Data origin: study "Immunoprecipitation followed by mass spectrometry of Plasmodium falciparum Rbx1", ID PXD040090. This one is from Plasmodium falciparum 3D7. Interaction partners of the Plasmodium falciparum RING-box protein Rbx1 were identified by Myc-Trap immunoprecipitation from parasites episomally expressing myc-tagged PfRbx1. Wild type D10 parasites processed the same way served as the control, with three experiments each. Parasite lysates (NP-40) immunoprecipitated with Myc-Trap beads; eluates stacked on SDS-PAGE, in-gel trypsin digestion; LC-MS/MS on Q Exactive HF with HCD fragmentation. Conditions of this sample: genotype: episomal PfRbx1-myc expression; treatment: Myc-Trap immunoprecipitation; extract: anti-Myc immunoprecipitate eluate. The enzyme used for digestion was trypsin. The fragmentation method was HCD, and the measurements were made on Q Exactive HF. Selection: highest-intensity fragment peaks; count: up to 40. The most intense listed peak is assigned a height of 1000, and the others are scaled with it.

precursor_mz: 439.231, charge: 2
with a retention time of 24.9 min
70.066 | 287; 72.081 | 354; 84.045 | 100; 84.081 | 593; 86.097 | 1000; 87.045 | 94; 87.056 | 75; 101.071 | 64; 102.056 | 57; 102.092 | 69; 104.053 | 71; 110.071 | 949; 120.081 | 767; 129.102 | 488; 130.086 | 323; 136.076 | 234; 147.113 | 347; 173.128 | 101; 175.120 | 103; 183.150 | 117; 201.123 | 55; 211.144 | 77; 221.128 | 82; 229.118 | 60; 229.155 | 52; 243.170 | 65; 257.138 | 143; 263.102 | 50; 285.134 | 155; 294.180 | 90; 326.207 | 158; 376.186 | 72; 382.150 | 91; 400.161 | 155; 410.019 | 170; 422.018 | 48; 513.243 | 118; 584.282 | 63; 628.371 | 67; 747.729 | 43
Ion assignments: 147.11 is y1; 294.18 is y2; 285.13 is b2; 400.16 is b3; 513.24 is b4; 584.28 is b5; 129.10 is y1-H2O; 130.09 is y1-NH3; 382.15 is b3-H2O; 257.14 is a2; 201.12 is int DL-CO; 229.12 is int DL; 263.10 is int FD; 376.19 is int FDL; 84.08 is imm(K-NH3); 86.10 is imm(L/I); 110.07 is imm(H); 120.08 is imm(F)
Possible identities:
#1 HFDLAFK [0.99]
PTMs: none | Chemical formula: C43H60N10O10 | Bond coverage: 5 of 6 | From protein: Putative cell division cycle ATPase (PF07_0047, P46468) | Location: 1197-1203